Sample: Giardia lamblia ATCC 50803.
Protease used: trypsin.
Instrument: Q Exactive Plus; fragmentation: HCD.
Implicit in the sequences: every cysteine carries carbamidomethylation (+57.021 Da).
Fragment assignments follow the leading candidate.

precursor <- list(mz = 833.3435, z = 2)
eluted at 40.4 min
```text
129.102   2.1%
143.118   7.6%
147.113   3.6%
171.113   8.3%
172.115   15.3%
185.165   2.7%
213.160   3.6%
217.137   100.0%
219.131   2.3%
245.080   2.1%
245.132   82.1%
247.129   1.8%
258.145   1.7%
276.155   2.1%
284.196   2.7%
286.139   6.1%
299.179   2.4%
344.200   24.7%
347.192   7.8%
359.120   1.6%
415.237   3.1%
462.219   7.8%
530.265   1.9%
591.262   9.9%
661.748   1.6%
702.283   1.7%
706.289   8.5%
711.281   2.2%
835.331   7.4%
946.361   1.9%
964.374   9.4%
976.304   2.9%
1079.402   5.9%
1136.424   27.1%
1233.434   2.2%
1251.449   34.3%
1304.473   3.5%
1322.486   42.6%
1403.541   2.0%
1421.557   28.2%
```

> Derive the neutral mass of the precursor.
With 1.00728 as the proton mass, (m/z − 1.00728) × 2 = 1664.672 Da.

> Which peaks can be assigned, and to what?
ion	m/z
y1	147.11
y2	276.16
y3	347.19
y4	462.22
y5	591.26
y6	706.29
y7	835.33
y8	964.37
y9	1079.40
y10	1136.42
y11	1251.45
y12	1322.49
y12++	661.75
y13	1421.56
y13++	711.28
b2	245.13
b3	344.20
b4	415.24
b5	530.27
y1-H2O	129.10
y2-H2O	258.15
y8-H2O	946.36
y11-H2O	1233.43
y12-H2O	1304.47
y13-H2O	1403.54
a2	217.14
int VA-CO	143.12
int VA	171.11
int IV-CO	185.17
int IV	213.16
int IVA	284.20
int VAD	286.14
int ADGD	359.12

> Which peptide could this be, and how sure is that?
{"MIVADGDEEDEDAEK": "99%"}

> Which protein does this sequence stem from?
Translationally controlled tumor protein-like protein (GL50803_006242, A8BBN6, Giardia intestinalis), residues 33 to 47.